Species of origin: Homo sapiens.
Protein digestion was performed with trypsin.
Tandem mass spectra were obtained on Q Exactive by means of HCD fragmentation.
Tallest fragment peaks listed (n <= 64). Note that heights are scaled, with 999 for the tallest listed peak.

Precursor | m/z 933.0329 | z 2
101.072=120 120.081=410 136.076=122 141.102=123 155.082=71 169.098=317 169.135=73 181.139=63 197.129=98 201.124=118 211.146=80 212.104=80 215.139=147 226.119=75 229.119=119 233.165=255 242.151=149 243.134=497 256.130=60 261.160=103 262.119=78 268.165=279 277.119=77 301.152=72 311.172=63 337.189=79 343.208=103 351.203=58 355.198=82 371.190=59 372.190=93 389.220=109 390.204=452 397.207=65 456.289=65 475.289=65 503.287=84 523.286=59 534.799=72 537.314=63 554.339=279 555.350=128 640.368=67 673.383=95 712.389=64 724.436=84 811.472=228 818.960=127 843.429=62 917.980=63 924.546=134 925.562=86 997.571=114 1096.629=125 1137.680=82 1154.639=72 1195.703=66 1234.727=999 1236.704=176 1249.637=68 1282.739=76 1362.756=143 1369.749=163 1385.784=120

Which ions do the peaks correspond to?
y1 181.14
y4 554.34
y6 724.44
y7 811.47
y8 924.55
y10 1137.68
y11 1234.73
b2 243.13
b3 390.20
b4 503.29
y4-NH3 537.31
y12-NH3++ 673.38
b3-H2O 372.19
a2 215.14
a4 475.29
internal-IS 201.12
internal-IP 211.15
internal-PN 212.10
internal-QP 226.12
internal-FI-CO 233.17
internal-IQ 242.15
internal-FI 261.16
internal-GIP 268.17
internal-EF 277.12
internal-PNV 311.17
internal-SGIP 355.20
internal-FIQ 389.22
immonium Q 101.07
immonium F 120.08
immonium Y 136.08

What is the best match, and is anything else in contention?
LEFIQPNVISGIPIYR[Label:13C(6)], confident

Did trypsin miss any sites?
No, none.

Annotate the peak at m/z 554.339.
Ion y4 is the peak at m/z 554.339: the last 4 residues (PIYR), charge 1+.

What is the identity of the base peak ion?
m/z 1234.727 is identified as y11, representing the last 11 residues (PNVISGIPIYR), charge 1+.